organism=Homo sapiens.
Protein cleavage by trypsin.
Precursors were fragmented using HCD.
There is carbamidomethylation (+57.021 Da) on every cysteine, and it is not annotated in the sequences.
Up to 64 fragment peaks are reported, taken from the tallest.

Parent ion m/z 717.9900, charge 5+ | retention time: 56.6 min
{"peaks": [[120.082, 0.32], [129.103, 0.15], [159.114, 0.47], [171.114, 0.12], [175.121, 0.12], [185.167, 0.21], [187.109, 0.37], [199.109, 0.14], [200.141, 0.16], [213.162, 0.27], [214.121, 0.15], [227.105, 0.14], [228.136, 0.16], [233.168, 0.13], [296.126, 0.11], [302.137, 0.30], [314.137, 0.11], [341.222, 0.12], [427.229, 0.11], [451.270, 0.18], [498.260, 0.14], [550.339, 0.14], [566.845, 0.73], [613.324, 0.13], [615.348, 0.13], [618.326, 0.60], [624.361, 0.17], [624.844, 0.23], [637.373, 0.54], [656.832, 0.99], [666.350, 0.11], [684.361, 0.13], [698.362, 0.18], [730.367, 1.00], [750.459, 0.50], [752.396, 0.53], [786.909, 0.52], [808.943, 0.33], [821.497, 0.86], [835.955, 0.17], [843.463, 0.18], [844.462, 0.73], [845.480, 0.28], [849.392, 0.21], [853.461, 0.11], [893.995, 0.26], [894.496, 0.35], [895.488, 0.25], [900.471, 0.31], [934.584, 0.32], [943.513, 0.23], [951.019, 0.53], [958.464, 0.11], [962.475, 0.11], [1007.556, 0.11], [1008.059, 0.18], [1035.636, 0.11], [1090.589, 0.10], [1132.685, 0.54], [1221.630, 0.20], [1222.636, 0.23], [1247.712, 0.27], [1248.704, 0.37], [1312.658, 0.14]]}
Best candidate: KKNLLLQYNSGEDLAVNIIFPEKIDM[Oxidation]TTFSK
Certainty: 90%
Competing matches: n/a
Theoretical neutral mass: 3584.8800 Da; Explained intensity: 39%; Bond coverage: 10 of 30; Protein's organism: Homo sapiens; Precursor neutral mass: 3584.914 Da; Order not fixed by the main ion series: N3-D13, P21-K23, I24-K31
Peak assignments:
120.082 immonium F
129.103 b2++
341.222 NLL internal
656.832 y11++
666.350 y6-CH4SO
730.367 y12++
752.396 b13++
786.909 y13++
808.943 b14++
835.955 b15-NH3++
844.462 b15++
893.995 b16++
894.496 b16++ 13C
900.471 y15++
951.019 b17++
958.464 y8
1007.556 b18++
1008.059 b18++ 13C
1090.589 y19-H2O++
1312.658 y11